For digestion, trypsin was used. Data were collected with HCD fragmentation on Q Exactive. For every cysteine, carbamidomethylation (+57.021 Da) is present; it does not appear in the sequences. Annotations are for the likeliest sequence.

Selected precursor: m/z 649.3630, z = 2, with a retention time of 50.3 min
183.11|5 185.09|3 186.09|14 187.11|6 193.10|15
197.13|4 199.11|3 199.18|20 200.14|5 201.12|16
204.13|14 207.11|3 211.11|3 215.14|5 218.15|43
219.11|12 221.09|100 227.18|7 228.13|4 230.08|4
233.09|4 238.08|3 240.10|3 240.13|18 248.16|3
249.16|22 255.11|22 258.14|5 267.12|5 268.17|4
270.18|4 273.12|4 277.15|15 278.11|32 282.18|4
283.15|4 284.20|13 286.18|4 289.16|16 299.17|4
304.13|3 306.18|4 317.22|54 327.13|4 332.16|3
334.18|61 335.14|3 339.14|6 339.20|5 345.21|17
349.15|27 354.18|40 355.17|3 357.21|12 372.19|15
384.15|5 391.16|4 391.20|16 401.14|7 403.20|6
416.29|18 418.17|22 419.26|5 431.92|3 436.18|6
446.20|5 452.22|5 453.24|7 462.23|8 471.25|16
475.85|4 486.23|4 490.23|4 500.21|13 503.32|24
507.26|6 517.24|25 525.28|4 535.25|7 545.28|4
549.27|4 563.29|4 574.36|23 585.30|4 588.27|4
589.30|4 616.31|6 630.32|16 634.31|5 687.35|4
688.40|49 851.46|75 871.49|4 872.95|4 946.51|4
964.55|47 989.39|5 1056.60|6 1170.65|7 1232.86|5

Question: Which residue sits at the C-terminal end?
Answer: Lysine [K].

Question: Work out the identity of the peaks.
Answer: 218.15 is y2 +AK; 317.22 is y3 +V; 416.29 is y4 +V; 503.32 is y5 +S; 574.36 is y6 +A; 688.40 is y7 +N; 851.46 is y8 +Y; 964.55 is y9 +L; 221.09 is b2 +YG; 334.18 is b3 +I; 200.14 is y2-H2O; 201.12 is y2-NH3; 193.10 is a2; 306.18 is a3; 186.09 is internal NA; 187.11 is internal SV; 199.18 is internal IL-CO; 227.18 is internal IL; 240.13 is internal ASV-H2O; 249.16 is internal LY-CO; 255.11 is internal NAS-H2O; 258.14 is internal ASV; 268.17 is internal SVV-H2O; 273.12 is internal NAS; 277.15 is internal LY; 278.11 is internal YN; 284.20 is internal GIL; 286.18 is internal SVV; 349.15 is internal YNA; 357.21 is internal ASVV; 372.19 is internal NASV; 391.20 is internal LYN; 462.23 is internal LYNA

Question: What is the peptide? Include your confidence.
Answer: YGILYNASVVAK (very high, 99%)